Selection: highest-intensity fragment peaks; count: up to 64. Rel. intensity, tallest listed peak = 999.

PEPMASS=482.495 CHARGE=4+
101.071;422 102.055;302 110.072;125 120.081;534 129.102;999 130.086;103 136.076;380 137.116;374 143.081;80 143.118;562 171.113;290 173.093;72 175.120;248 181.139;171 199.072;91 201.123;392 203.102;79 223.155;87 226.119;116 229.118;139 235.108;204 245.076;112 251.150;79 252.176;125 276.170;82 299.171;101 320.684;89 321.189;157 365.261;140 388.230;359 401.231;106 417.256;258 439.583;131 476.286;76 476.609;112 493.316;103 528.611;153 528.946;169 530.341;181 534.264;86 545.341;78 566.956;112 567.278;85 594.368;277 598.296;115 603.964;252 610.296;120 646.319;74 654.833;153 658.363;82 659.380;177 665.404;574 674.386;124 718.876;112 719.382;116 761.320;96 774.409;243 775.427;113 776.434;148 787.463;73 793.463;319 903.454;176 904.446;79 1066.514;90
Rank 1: VEDFKNKYEDEINKR, probability 99%
Modifications: none
Molecular formula: C84H131N23O29
Calculated mass: 1925.9483 Da
Matched intensity: 34%
Bond coverage: 11 of 14
Assignments:
mz,ion
102.055,E immonium
120.081,F immonium
136.076,Y immonium
175.120,y1
201.123,a2
229.118,b2
321.189,y5-H2O²⁺
417.256,y3
528.611,y12³⁺
528.946,y12³⁺ M+1
530.341,y4
566.956,y13³⁺
646.319,y10-NH3²⁺
654.833,y10²⁺
659.380,y5
718.876,y11²⁺
719.382,y11²⁺ M+1
774.409,y6
903.454,y7
1066.514,y8

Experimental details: Organism of origin: Homo sapiens. Experimental condition: strain: MCF-7; material: cell lysate; method: SILAC, Q Exactive; silac pair: MCF-7 vs MCF-7 control. For these spectra the fragmentation method was HCD.